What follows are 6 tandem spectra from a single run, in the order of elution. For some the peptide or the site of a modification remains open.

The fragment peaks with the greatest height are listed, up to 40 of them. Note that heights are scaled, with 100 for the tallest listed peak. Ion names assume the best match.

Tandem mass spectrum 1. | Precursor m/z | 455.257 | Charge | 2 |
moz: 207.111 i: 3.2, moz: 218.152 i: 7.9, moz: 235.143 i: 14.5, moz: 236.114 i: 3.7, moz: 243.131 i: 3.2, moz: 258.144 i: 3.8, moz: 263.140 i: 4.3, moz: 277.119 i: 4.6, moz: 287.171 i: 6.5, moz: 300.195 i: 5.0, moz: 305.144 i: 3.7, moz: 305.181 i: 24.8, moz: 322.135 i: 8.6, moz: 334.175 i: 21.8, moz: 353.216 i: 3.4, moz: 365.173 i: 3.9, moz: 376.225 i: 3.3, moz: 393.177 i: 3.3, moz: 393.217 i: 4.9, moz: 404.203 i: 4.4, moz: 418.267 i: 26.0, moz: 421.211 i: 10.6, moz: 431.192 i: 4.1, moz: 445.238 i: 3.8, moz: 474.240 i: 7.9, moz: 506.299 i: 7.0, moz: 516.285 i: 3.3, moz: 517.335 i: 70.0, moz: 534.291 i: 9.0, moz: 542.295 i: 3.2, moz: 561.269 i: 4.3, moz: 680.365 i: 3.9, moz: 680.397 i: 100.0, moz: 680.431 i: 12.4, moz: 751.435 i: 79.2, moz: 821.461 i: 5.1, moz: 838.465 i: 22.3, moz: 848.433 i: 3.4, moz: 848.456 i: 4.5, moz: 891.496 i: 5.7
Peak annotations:
y2	218.152
y3	305.181
y4	418.267
y5	517.335
y6	680.397
y7	751.435
y7++	376.225
y8	838.465
b4	393.177
y3-H2O	287.171
b5-H2O	474.240
int. YV-CO	235.143
int. YV	263.140
int. AYV	334.175
int. SAYV	421.211
Sequence: ASAYVLSAK
Match confidence: 0.99
PTMs: none
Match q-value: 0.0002
Species: Brucella abortus
Residues whose order the peaks leave open: A8-K9

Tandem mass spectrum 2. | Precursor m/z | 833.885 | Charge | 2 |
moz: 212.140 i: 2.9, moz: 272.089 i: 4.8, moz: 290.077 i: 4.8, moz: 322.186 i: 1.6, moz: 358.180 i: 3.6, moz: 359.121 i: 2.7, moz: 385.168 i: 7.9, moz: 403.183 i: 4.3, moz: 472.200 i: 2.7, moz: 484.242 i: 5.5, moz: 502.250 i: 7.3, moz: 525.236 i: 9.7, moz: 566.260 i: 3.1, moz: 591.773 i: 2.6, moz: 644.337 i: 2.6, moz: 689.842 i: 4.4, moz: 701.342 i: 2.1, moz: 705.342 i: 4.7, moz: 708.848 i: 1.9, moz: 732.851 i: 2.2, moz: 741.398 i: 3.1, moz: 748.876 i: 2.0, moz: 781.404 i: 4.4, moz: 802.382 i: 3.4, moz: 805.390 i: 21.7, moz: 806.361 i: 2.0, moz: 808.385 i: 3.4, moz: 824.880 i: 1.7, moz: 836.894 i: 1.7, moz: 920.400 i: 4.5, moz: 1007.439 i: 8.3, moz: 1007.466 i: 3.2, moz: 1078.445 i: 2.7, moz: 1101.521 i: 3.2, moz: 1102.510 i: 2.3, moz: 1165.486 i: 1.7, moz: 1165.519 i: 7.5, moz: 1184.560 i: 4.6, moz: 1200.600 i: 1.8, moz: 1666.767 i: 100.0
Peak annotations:
y6	805.390
y7	920.400
y8	1007.439
y10	1165.519
y13++	732.851
b4	403.183
b5	502.250
y5-CH4SO	644.337
y10-CH4SO	1101.521
b3-H2O	272.089
b4-H2O	385.168
b5-H2O	484.242
p-H2O++	824.880
p	1666.767
Sequence: DSSLVSASDPEEM[Oxidation]KR
Match confidence: 0.90
PTMs: oxidation on M13
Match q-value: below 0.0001
Species: Brucella abortus
Residues whose order the peaks leave open: D1-S2, S3-L4, S6-A7, P10-R15

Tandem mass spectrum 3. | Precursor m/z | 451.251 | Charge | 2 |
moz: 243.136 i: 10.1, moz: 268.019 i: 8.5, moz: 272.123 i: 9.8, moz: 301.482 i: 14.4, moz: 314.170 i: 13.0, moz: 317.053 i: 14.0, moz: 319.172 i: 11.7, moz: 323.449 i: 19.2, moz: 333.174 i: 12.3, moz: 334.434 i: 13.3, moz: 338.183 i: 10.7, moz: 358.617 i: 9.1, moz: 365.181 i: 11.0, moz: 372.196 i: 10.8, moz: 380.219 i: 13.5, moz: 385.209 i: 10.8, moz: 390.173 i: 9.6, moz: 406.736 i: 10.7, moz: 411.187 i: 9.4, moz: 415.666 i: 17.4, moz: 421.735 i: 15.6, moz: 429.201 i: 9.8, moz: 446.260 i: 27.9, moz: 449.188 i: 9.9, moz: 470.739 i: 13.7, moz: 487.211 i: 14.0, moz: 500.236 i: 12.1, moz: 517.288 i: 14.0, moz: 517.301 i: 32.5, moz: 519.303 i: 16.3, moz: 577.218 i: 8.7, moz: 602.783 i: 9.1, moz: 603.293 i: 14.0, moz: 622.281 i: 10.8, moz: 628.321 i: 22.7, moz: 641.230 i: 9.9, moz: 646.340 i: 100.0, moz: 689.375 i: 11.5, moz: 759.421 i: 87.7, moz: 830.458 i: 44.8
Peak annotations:
y3	333.174
y4	446.260
y5	517.301
y6	646.340
y7	759.421
y7++	380.219
y8	830.458
b4	385.209
y6-H2O	628.321
y8-H2O++	406.736
int. ALE	314.170
Sequence: AALEALDAK
Match confidence: 0.99
PTMs: none
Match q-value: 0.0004
Species: Brucella abortus
Residues whose order the peaks leave open: D7-K9

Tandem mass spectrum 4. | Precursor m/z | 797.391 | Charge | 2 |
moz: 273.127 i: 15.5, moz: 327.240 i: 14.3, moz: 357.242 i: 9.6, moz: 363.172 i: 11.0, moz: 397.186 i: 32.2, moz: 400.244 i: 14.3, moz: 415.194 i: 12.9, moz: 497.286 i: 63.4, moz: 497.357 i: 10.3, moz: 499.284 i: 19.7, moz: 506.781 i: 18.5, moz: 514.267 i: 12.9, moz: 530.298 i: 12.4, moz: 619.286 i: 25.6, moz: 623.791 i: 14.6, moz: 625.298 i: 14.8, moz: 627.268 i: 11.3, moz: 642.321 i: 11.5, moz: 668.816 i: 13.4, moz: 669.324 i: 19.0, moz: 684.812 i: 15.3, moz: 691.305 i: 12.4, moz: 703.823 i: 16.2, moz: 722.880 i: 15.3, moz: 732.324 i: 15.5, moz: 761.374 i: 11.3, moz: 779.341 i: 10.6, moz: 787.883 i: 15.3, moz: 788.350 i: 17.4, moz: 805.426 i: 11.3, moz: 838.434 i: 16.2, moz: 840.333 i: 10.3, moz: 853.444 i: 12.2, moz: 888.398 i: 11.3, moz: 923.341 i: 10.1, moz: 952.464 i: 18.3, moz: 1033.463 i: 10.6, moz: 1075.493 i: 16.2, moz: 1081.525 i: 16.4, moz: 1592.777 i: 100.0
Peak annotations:
y8	952.464
b6	415.194
b7	514.267
b8	642.321
b6-H2O	397.186
b8-NH3	625.298
Sequence: GASGAAVQNM[Oxidation]NLM[Oxidation]LGK
Match confidence: 0.60

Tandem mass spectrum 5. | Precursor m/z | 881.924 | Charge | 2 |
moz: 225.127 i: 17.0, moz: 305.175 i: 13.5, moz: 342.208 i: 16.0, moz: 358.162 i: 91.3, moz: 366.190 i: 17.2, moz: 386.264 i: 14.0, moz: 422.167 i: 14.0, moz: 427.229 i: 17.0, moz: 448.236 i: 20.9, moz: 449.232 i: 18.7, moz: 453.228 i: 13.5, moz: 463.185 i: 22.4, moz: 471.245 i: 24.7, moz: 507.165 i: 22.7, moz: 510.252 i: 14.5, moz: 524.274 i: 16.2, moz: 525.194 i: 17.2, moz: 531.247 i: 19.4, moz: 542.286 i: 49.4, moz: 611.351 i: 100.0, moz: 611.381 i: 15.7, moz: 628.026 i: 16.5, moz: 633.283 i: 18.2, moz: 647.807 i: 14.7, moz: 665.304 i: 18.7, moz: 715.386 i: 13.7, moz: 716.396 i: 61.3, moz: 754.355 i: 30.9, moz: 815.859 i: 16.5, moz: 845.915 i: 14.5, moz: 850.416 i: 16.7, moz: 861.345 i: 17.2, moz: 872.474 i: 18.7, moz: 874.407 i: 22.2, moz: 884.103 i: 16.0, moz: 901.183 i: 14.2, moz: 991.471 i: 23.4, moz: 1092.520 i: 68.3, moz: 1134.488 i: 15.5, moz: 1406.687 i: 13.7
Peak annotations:
y4	448.236
y7	715.386
y9	991.471
y10	1092.520
b3	358.162
b4	471.245
b5	542.286
b2-H2O	225.127
b5-H2O	524.274
b7-H2O	754.355
Sequence: ELDIAETEM[Oxidation]PGLMAAR
Match confidence: 0.90
PTMs: oxidation on M9
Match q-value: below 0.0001
Species: Brucella abortus
Residues whose order the peaks leave open: E1-D3, E8-M9, P10-L12, M13-R16

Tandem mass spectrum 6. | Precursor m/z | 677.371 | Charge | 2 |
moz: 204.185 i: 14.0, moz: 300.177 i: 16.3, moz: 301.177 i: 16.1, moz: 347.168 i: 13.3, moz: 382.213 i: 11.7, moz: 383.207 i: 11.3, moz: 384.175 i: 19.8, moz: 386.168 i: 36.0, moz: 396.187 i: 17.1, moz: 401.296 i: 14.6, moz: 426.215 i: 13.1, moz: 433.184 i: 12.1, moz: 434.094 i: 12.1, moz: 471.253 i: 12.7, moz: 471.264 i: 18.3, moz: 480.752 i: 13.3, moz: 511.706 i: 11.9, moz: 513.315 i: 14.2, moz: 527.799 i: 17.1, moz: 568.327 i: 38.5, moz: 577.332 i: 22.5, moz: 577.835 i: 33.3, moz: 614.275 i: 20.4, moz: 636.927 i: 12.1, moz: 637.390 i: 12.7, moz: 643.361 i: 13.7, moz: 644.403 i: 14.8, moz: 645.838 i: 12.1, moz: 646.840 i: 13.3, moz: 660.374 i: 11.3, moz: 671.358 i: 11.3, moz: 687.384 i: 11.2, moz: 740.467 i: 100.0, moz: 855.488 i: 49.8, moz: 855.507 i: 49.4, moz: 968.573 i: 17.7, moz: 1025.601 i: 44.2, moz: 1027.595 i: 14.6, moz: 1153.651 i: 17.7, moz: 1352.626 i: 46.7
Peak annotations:
y6	740.467
y7	855.488
y8	968.573
y9	1025.601
y10	1153.651
y10++	577.332
b4	386.168
b6	614.275
y10-H2O++	568.327
Sequence: AEQGIDPELIIR
Match confidence: 0.90
PTMs: none
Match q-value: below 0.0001
Species: Brucella abortus
Residues whose order the peaks leave open: A1-E2, P7-R12

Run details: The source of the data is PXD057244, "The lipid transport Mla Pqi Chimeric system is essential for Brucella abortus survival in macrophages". The sample under study is from Brucella abortus. The study characterises Mpc, a lipid transport complex with homology to the Mla and Pqi systems, in Brucella abortus, looking at its roles in envelope stress tolerance, macrophage survival and outer membrane vesicle lipid composition. This proteomics dataset is a Strep-tag pull-down of MpcA from a strain carrying chromosomal MpcA-StrepTag, used to identify its interaction partners. Digest: trypsin. Acquisition was done on timsTOF Pro.